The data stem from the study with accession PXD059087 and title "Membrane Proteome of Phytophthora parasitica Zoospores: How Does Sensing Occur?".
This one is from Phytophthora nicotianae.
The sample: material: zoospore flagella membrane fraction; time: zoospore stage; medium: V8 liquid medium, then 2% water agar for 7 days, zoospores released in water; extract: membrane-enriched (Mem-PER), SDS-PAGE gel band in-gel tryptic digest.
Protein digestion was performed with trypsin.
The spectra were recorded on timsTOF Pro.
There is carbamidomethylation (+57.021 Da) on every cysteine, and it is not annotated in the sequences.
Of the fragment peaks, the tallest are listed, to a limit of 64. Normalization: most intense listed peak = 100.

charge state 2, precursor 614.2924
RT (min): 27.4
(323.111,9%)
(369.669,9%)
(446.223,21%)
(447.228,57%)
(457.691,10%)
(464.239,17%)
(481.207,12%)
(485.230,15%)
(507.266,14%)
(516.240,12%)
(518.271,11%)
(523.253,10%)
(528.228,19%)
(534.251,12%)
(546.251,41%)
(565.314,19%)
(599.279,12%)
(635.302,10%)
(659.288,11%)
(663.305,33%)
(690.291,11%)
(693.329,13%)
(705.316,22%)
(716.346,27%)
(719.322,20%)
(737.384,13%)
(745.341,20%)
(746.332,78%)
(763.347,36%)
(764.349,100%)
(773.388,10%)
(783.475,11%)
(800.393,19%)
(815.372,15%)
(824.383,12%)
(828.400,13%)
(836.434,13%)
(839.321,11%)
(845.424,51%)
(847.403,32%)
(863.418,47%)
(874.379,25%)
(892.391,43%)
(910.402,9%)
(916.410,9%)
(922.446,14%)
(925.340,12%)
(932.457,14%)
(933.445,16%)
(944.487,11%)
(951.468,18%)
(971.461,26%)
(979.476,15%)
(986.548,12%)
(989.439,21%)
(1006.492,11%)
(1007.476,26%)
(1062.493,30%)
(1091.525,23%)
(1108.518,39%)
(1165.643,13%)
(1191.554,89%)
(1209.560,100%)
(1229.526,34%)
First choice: FGLESETVSGTT (confidence 0.99)
Error: +2.9 ppm
Matched intensity: 39%
Bonds covered: 8 of 11
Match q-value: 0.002
Peptide ends: one end was not made by the enzyme
Residues the ladder does not order: F1-L3, S9-G10
Annotation: b7+ at 764.349, b7-H2O+ at 746.332, b4+ at 447.228, b8+ at 863.418, y9-H2O+ at 892.391, b11+ at 1108.518, y8-H2O+ at 763.347, b6+ at 663.305, y11-H2O+ at 1062.493, b10+ at 1007.476, b10-H2O+ at 989.439, y5-H2O+ at 446.223, y5+ at 464.239, a10+ at 979.476, b5-H2O+ at 516.240, b5+ at 534.251, a6+ at 635.302, y9+ at 910.402